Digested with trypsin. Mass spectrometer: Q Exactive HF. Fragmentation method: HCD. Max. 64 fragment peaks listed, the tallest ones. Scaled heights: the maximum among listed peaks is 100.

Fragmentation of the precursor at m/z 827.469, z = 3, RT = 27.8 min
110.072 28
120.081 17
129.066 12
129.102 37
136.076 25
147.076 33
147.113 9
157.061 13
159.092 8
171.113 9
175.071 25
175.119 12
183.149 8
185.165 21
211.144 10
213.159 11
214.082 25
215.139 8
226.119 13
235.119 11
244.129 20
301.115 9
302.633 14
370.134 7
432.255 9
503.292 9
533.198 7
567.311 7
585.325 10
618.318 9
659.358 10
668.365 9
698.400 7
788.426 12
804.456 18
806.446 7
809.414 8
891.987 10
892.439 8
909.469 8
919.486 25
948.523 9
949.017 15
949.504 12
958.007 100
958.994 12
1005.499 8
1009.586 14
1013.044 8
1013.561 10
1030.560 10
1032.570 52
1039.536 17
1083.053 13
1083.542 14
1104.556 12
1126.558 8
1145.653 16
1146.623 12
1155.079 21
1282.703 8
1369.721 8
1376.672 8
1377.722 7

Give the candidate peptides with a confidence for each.
VLDKELTAAGISHIIDTTGISIGR
How sure: 0.99

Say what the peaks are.
y1+	175.119
y4+	432.255
y8+	804.456
y9+	919.486
y10+	1032.570
y11+	1145.653
y12+	1282.703
y13+	1369.721
y18++	891.987
y19++	948.523
y20++	1013.044
b2+	213.159
b5+	585.325
b6+	698.400
b13++	668.365
b5-H2O+	567.311
b13-H2O++	659.358
a2+	185.165
int(TAA-H2O)	226.119
int(TAA)	244.129
H immonium	110.072
y19++ isotope	949.017

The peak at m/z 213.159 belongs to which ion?
That's b2+ at m/z 213.159, in other words the first 2 residues (VL), charge 1+.